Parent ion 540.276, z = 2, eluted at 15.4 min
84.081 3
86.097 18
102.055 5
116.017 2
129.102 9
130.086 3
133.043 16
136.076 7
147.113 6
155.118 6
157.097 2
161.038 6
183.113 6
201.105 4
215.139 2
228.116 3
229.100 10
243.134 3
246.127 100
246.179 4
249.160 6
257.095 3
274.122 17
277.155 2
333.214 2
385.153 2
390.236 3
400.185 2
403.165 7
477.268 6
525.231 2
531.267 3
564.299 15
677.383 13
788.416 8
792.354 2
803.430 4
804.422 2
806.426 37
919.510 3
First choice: C[Carbamidomethyl]IELSSGSVK 0.99
Elemental formula: C44H78N12O17S | Matched intensity: 81% | Backbone bonds with an ion: 9 of 9 | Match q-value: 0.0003 | Source protein: Sodium/potassium-transporting ATPase subunit alpha-3 (Atp1a3, Q6PIC6) | Position in protein: 449-458 | Order not shown by the fragments: none
Explained peaks: 84.08 -> immonium K-NH3, 86.10 -> immonium L/I, 102.06 -> immonium E, 129.10 -> y(1)-H2O, 130.09 -> y(1)-NH3, 133.04 -> a(1), 147.11 -> y(1), 215.14 -> int. IE-CO, 243.13 -> int. IE, 246.13 -> a(2), 246.18 -> y(2), 274.12 -> b(2), 333.21 -> y(3), 385.15 -> b(3)-H2O, 390.24 -> y(4), 403.17 -> b(3), 477.27 -> y(5), 531.27 -> p-H2O++, 564.30 -> y(6), 677.38 -> y(7), 788.42 -> y(8)-H2O, 806.43 -> y(8), 919.51 -> y(9)

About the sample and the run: Organism of origin: Mus musculus. Sample conditions: material: brain tryptic digest; dose: 500 ng peptide injected. Digest: trypsin. Mass spectrometer Q Exactive, fragmentation HCD.